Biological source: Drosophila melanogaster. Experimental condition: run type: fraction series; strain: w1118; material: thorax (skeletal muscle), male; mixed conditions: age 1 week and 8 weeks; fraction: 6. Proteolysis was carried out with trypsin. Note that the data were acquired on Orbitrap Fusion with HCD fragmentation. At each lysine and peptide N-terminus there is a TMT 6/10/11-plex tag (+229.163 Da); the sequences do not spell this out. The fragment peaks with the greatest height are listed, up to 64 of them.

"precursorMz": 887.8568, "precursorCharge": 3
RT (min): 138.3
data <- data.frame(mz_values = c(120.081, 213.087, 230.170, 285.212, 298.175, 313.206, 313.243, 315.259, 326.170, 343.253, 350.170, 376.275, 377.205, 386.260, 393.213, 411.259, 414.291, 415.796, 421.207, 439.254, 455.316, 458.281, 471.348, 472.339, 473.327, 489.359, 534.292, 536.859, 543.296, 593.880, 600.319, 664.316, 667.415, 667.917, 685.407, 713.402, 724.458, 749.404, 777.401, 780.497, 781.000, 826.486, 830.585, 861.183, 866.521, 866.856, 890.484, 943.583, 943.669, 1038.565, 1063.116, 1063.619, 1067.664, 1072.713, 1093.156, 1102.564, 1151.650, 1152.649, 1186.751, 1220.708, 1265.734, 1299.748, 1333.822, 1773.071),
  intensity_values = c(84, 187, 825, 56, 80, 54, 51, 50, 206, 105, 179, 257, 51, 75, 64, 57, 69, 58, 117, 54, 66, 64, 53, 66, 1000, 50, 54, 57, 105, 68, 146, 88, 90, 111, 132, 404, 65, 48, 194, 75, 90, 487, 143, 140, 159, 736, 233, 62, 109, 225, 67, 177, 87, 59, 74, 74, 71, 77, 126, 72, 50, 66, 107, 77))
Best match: M(ox)TEGILPDILFNELKPK (prob. 99%)
Formula: C114[13C]12H208N23[15N]3O33S | Calculated monoisotopic mass: 2660.5431 Da | Error: +2.0 ppm | Explained intensity: 65% | Bonds covered: 12 of 16 | Protein's organism: Drosophila melanogaster | Precursor neutral mass: 2660.549 Da
Peak assignments: 376.275 y1, 473.327 y2, 830.585 y3, 415.796 y3++, 943.669 y4, 472.339 y4++, 1072.713 y5, 536.859 y5++, 1186.751 y6, 593.880 y6++, 1333.822 y7, 667.415 y7++, 780.497 y9++, 377.205 b1, 664.316 b4, 777.401 b5, 890.484 b6, 1102.564 b8, 455.316 y2-H2O, 543.296 b3-CH4SO, 600.319 b4-CH4SO, 713.402 b5-CH4SO, 826.486 b6-CH4SO, 1038.565 b8-CH4SO, 1151.650 b9-CH4SO, 749.404 a5, 866.521 prec-CH4SO+++, 326.170 internal LPD, 439.254 internal ILPD, 120.081 Imm-F, 230.170 cleaved tag, 667.917 y7++ isotope, 781.000 y9++ isotope, 1152.649 b9-CH4SO isotope